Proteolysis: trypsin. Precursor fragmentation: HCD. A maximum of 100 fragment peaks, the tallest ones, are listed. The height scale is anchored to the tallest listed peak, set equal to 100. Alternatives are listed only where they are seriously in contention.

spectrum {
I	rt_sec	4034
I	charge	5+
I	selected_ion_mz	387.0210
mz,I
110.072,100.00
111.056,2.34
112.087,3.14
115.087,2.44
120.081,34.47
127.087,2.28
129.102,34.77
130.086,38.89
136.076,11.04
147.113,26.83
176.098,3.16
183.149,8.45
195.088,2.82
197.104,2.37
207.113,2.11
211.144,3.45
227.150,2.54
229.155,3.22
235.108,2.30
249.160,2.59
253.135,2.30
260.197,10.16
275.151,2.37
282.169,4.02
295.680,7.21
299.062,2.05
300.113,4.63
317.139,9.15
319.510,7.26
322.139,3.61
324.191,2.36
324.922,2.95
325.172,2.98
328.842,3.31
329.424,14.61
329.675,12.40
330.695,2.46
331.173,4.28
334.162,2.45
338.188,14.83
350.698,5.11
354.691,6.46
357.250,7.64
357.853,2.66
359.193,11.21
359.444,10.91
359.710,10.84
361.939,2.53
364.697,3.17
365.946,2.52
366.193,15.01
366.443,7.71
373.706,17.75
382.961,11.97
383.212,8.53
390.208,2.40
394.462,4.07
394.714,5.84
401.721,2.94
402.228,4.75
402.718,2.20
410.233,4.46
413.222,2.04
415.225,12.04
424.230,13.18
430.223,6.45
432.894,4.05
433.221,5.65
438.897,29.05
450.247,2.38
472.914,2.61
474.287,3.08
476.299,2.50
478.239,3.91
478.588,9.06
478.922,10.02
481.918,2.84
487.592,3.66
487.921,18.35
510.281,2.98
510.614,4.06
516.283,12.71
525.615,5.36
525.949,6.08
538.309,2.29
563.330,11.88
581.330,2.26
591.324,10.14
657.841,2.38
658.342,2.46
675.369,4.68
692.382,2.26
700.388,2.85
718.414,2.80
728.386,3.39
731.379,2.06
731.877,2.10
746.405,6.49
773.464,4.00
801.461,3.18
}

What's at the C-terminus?
K (lysine).

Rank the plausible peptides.
HGRPGIGATHSSRFIPLK
Assignment confidence: 99%

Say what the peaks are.
110.072: imm H, 112.087: imm R-NH3, 120.081: imm F, 129.102: y1-H2O, 130.086: y1-NH3, 147.113: y1, 176.098: b3 2+, 183.149: internal-IP-CO, 195.088: b2, 211.144: internal-IP, 253.135: b5 2+, 260.197: y2, 328.842: b10 3+, 329.675: b7-NH3 2+, 331.173: internal-SSR, 334.162: b3-NH3, 338.188: b7 2+, 357.250: y3, 357.853: b11 3+, 373.706: b8 2+, 415.225: b9-H2O 2+, 424.230: b9 2+, 438.897: b13 3+, 474.287: y8 2+, 478.239: internal-SSRF, 487.921: b14 3+, 525.615: b15 3+, 525.949: b15 3+ isotope, 657.841: b13 2+, 658.342: b7-NH3, 675.369: b7, 718.414: a8, 731.379: b14 2+, 731.877: b14 2+ isotope, 746.405: b8